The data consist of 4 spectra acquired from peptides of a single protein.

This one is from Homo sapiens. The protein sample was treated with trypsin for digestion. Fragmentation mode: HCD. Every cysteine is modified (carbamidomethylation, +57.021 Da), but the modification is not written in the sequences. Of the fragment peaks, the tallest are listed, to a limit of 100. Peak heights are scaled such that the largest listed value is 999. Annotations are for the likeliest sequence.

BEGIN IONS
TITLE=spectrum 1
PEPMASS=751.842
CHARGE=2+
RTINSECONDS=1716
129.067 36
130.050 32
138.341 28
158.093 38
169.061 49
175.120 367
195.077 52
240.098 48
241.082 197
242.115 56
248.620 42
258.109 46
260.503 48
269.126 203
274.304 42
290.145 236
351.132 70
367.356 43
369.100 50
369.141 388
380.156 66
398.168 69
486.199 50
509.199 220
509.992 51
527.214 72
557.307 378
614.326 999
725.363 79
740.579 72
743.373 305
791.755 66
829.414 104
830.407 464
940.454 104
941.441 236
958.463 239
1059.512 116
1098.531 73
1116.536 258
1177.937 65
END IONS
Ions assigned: 158.093 [y1-NH3], 175.120 [y1], 240.098 [internal EQ-H2O], 241.082 [b2-H2O], 258.109 [internal EQ], 290.145 [y2], 369.141 [b3-H2O], 527.214 [b5-H2O], 557.307 [y5], 614.326 [y6], 725.363 [y7-H2O], 743.373 [y7], 830.407 [y8], 940.454 [y9-H2O], 941.441 [y9-NH3], 958.463 [y9], 1059.512 [y10], 1098.531 [y11-H2O], 1116.536 [y11]
Ranking:
1. EEQGTQSQ[+0.9840]GPGLDR: near certain, 98%

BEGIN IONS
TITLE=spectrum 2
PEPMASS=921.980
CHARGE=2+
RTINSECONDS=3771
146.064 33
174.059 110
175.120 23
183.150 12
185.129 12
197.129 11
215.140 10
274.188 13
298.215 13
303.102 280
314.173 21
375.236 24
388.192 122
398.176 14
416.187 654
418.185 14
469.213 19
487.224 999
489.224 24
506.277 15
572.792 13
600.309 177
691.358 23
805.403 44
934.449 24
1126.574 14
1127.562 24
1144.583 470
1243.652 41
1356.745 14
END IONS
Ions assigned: 146.064 [a1], 174.059 [b1], 175.120 [y1], 185.129 [internal IA], 197.129 [internal VP], 274.188 [y2], 298.215 [internal IAL], 303.102 [b2], 314.173 [internal EIA], 375.236 [y3], 388.192 [a3], 398.176 [b3-H2O], 416.187 [b3], 469.213 [b4-H2O], 487.224 [b4], 506.277 [y4], 572.792 [y11++], 600.309 [b5], 691.358 [y7], 805.403 [y8], 934.449 [y9], 1126.574 [y11-H2O], 1127.562 [y11-NH3], 1144.583 [y11], 1243.652 [y12], 1356.745 [y13]
Ranking:
1. [+42.0106]-MEIALVPLENGGAMTVR: near certain, 99%

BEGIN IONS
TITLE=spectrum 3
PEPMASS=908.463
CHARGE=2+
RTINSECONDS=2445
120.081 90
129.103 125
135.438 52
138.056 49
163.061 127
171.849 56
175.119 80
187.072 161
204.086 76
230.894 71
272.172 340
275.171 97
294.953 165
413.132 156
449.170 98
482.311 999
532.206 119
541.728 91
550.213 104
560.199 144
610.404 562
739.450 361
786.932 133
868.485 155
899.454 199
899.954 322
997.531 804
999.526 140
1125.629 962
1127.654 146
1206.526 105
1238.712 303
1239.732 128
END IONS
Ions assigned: 120.081 [imm. F], 175.119 [y1], 187.072 [internal EG], 272.172 [y2], 413.132 [b4-H2O], 449.170 [internal DEGF], 482.311 [y4], 560.199 [b5-H2O], 610.404 [y5], 739.450 [y6], 868.485 [y7], 899.454 [parent-H2O++], 899.954 [parent-NH3++], 997.531 [y8], 1125.629 [y9], 1206.526 [b10], 1238.712 [y10]
Ranking:
1. EDEGFIKEEEKPLPR: near certain, 99%

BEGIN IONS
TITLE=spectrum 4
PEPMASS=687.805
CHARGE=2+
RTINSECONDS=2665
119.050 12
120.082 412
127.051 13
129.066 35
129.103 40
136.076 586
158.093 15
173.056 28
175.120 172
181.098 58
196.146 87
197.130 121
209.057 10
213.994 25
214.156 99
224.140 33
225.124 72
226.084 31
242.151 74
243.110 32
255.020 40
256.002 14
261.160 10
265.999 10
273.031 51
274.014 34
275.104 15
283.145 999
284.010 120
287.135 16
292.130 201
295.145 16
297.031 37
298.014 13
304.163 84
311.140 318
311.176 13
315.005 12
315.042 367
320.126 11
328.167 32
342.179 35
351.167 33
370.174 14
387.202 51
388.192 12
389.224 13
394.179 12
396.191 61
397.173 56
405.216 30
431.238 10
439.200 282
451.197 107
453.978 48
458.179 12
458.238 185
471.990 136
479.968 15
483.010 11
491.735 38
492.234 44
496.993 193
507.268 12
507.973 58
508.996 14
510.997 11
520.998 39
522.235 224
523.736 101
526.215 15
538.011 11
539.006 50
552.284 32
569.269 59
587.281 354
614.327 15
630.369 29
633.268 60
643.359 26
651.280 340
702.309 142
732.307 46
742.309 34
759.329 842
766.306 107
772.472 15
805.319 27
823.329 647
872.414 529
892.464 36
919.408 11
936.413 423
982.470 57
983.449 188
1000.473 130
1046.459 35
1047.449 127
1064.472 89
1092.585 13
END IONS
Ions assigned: 120.082 [imm. F], 136.076 [imm. Y], 158.093 [y1-NH3], 173.056 [internal GD], 175.120 [y1], 214.156 [internal QL-CO], 242.151 [internal QL], 283.145 [a2], 287.135 [y2-NH3], 292.130 [internal YQ], 304.163 [y2], 311.140 [b2], 387.202 [y3-CH4SO], 405.216 [internal YQL], 439.200 [b3], 451.197 [y3], 458.238 [y4-CH4SO], 522.235 [y4], 523.736 [y9-H2O++], 552.284 [b4], 587.281 [y5-CH4SO], 633.268 [y5-H2O], 651.280 [y5], 702.309 [y6-CH4SO], 759.329 [y7-CH4SO], 766.306 [y6], 805.319 [y7-H2O], 823.329 [y7], 872.414 [y8-CH4SO], 936.413 [y8], 1000.473 [y9-CH4SO], 1046.459 [y9-H2O], 1047.449 [y9-NH3], 1064.472 [y9]
Ranking:
1. FYQLGDEAM[+15.9949]ER: near certain, 99%

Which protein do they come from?
Potassium voltage-gated channel subfamily A member 5 (KCNA5, P22460).

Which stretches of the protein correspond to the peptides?
MEIALVPLENGGAMTVR (1-17), FYQLGDEAMER (202-212), EDEGFIKEEEKPLPR (215-229), EEQGTQSQGPGLDR (537-550).

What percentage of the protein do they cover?
Coverage: 57 of 613 residues, 9%.